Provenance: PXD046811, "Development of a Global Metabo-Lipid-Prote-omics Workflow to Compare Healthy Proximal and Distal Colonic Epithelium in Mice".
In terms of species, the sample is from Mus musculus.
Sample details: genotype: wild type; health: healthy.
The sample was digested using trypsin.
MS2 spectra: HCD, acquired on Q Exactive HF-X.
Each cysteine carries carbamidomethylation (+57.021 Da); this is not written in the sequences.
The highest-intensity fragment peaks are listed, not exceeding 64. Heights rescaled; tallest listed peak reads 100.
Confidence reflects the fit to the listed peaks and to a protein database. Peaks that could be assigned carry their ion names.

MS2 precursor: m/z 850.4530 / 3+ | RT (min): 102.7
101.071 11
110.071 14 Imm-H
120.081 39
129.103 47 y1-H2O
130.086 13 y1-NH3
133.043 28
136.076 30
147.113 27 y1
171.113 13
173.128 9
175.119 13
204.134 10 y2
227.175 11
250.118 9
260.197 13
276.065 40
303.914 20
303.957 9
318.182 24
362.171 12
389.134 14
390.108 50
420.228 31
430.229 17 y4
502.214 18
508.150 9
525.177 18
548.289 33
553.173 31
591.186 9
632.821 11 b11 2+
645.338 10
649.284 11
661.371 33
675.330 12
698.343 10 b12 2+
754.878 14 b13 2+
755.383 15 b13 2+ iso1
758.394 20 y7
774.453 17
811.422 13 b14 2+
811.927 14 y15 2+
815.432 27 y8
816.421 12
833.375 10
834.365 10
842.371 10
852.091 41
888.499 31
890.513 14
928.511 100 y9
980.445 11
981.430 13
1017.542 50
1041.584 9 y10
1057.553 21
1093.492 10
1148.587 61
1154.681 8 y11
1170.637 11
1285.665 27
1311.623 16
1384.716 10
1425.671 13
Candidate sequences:
* LAKEEGWLAEHMLILGITNPEGK (90%)
Modified residues: none
Precursor error: +0.5 ppm
Matched intensity: 28%
Bond coverage: 10 of 22
Protein match: Phosphoenolpyruvate carboxykinase, cytosolic [GTP] (Pck1, Q9Z2V4)
Organism: Mus musculus
Order not fixed by the main ion series: L1-L8, A9-H11, I17-N19, P20-E21
Probable co-eluting peptide: CDNYMENLLQCIK (2+), giving y2 260.197, b2 276.065, b3 390.108, y3 420.228, y4 548.289, b4 553.173, y5 661.371, y6 774.453, y7 888.499, y8 1017.542, y9 1148.587